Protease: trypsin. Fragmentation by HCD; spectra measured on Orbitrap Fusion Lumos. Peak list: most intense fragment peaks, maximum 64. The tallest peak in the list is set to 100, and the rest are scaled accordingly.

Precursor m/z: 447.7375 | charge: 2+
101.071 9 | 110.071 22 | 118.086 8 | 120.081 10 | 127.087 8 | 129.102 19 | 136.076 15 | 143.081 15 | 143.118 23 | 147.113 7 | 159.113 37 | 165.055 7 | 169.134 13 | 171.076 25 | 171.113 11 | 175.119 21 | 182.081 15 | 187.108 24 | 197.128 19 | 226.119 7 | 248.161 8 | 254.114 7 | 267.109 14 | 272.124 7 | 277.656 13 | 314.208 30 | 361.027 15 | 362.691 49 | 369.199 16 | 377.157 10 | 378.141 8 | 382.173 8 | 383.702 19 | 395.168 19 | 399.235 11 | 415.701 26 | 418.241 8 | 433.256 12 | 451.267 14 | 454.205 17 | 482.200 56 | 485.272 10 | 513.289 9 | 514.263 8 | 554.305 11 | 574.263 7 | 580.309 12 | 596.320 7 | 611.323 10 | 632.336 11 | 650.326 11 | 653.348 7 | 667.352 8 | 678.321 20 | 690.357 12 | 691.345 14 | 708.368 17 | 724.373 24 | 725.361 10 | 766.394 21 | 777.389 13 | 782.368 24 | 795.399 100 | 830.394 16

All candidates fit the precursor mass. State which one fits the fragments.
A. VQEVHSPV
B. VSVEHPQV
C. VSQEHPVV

C fits best. Matched b and y fragment ions: 4 for A, 5 for B and 9 for C.

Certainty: near certain
Peak identities: 101.071 Imm-Q, 110.071 Imm-H, 118.086 y1, 159.113 a2, 187.108 b2, 314.208 y3, 377.157 internal-QEH-H2O, 395.168 internal-QEH, 433.256 y4-H2O, 451.267 y4, 482.200 internal-SQEH, 580.309 y5, 650.326 a6, 678.321 b6, 690.357 y6-H2O, 691.345 y6-NH3, 708.368 y6, 777.389 b7, 795.399 y7